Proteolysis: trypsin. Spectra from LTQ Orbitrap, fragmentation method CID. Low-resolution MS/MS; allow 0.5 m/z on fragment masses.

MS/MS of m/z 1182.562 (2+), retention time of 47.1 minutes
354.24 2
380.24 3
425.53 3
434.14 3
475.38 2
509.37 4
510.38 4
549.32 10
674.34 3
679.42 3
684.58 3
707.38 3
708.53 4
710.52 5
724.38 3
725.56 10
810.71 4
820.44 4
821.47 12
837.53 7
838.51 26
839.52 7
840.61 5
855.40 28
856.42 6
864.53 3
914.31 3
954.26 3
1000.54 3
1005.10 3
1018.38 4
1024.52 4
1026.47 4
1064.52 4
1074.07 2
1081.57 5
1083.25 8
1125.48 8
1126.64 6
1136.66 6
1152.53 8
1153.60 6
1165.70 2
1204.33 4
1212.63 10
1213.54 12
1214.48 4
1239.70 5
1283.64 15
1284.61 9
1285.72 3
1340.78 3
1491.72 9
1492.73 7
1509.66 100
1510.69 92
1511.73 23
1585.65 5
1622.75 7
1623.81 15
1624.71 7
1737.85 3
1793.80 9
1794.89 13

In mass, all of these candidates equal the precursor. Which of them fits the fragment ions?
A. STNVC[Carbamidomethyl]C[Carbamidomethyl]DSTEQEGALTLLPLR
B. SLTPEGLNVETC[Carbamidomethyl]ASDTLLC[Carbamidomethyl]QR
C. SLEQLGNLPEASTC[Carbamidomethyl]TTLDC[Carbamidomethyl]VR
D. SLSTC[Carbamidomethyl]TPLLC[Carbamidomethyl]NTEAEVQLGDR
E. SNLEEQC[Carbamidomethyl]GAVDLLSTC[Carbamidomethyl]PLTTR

Option C: SLEQLGNLPEASTC[Carbamidomethyl]TTLDC[Carbamidomethyl]VR.

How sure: very high, 99%
Matched peaks: 434.14 y3; 549.32 y4; 864.53 y7; 1024.52 y8; 1125.48 y9; 1212.63 y10; 1283.64 y11; 1509.66 y13; 1622.75 y14; 1793.80 y16; 855.40 b8; 1081.57 b10; 1152.53 b11; 1239.70 b12; 1340.78 b13; 1491.72 y13-H2O; 724.38 b7-H2O; 837.53 b8-H2O; 838.51 b8-NH3; 1064.52 b10-NH3; 839.52 b8-NH3 isotope; 856.42 b8 isotope; 1126.64 y9 isotope; 1153.60 b11 isotope; 1284.61 y11 isotope; 1510.69 y13 isotope; 1794.89 y16 isotope